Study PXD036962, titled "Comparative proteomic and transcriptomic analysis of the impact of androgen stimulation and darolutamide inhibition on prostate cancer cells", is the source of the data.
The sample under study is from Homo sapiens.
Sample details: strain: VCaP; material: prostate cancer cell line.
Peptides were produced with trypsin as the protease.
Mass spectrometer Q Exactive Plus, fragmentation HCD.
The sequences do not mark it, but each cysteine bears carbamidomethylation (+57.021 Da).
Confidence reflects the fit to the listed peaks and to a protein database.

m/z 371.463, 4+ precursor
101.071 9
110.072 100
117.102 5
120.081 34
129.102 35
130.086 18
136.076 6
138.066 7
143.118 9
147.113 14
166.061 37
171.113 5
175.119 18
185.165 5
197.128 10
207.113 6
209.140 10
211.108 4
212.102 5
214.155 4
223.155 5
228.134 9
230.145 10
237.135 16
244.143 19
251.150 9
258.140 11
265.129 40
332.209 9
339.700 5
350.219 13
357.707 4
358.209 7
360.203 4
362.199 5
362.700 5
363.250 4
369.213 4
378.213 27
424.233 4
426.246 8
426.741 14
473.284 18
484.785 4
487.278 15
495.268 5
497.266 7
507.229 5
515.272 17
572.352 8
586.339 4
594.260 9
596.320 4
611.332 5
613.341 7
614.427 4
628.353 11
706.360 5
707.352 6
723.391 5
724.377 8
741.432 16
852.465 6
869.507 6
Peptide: [+27.9949]-HVLHVQLNRPNK
Posterior probability: 80%
Other candidates: nothing close
Fragment ions:
101.071 9 imm Q
110.072 100 imm H
117.102 5 ?
120.081 34 ?
129.102 35 y1-18
130.086 18 y1-17
136.076 6 ?
138.066 7 a1
143.118 9 ?
147.113 14 y1
166.061 37 b1
171.113 5 ?
175.119 18 ?
185.165 5 ?
197.128 10 ?
207.113 6 ?
209.140 10 ?
211.108 4 ?
212.102 5 PN internal
214.155 4 ?
223.155 5 LH-28 internal
228.134 9 VQ internal
230.145 10 ?
237.135 16 a2
244.143 19 ?
251.150 9 LH internal
258.140 11 b4^2+
265.129 40 b2
332.209 9 ?
339.700 5 ?
350.219 13 a3
357.707 4 ?
358.209 7 y3
360.203 4 b3-18
362.199 5 ?
362.700 5 b6-18^2+
363.250 4 ?
369.213 4 y9^3+
378.213 27 b3
424.233 4 ?
426.246 8 ?
426.741 14 y7-17^2+
473.284 18 ?
484.785 4 y8^2+
487.278 15 a4
495.268 5 ?
497.266 7 b4-18
507.229 5 ?
515.272 17 b4
572.352 8 ?
586.339 4 ?
594.260 9 ?
596.320 4 ?
611.332 5 y5-17
613.341 7 ?
614.427 4 ?
628.353 11 y5
706.360 5 ?
707.352 6 ?
723.391 5 ?
724.377 8 ?
741.432 16 y6
852.465 6 y7-17
869.507 6 ?